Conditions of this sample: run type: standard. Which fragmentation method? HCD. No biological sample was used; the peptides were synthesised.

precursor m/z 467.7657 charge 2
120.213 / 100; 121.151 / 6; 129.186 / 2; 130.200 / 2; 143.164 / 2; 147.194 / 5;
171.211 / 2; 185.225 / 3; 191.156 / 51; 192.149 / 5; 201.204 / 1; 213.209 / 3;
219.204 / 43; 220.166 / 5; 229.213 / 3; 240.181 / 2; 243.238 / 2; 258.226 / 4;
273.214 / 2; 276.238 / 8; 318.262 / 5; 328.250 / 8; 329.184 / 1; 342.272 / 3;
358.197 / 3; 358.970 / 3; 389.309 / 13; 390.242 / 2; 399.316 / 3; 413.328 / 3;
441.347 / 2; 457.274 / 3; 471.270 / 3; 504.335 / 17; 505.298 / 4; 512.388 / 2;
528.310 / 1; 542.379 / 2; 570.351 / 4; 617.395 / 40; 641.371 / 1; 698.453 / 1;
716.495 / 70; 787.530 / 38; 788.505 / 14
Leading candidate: FAVLDLEK - about even
Neutral mass: 933.517 Da
What each peak is:
120.213 / 100 "unknown"; 121.151 / 6 "unknown"; 129.186 / 2 "unknown"; 130.200 / 2 "unknown"; 143.164 / 2 "unknown"; 147.194 / 5 "unknown";
171.211 / 2 "unknown"; 185.225 / 3 "unknown"; 191.156 / 51 "unknown"; 192.149 / 5 "unknown"; 201.204 / 1 "unknown"; 213.209 / 3 "unknown";
219.204 / 43 "unknown"; 220.166 / 5 "unknown"; 229.213 / 3 "unknown"; 240.181 / 2 "unknown"; 243.238 / 2 "unknown"; 258.226 / 4 "unknown";
273.214 / 2 "unknown"; 276.238 / 8 "unknown"; 318.262 / 5 "unknown"; 328.250 / 8 "unknown"; 329.184 / 1 "unknown"; 342.272 / 3 "unknown";
358.197 / 3 "unknown"; 358.970 / 3 "unknown"; 389.309 / 13 "unknown"; 390.242 / 2 "unknown"; 399.316 / 3 "unknown"; 413.328 / 3 "unknown";
441.347 / 2 "unknown"; 457.274 / 3 "unknown"; 471.270 / 3 "unknown"; 504.335 / 17 "unknown"; 505.298 / 4 "unknown"; 512.388 / 2 "unknown";
528.310 / 1 "unknown"; 542.379 / 2 "unknown"; 570.351 / 4 "unknown"; 617.395 / 40 "unknown"; 641.371 / 1 "b6-H2O"; 698.453 / 1 "unknown";
716.495 / 70 "unknown"; 787.530 / 38 "unknown"; 788.505 / 14 "unknown"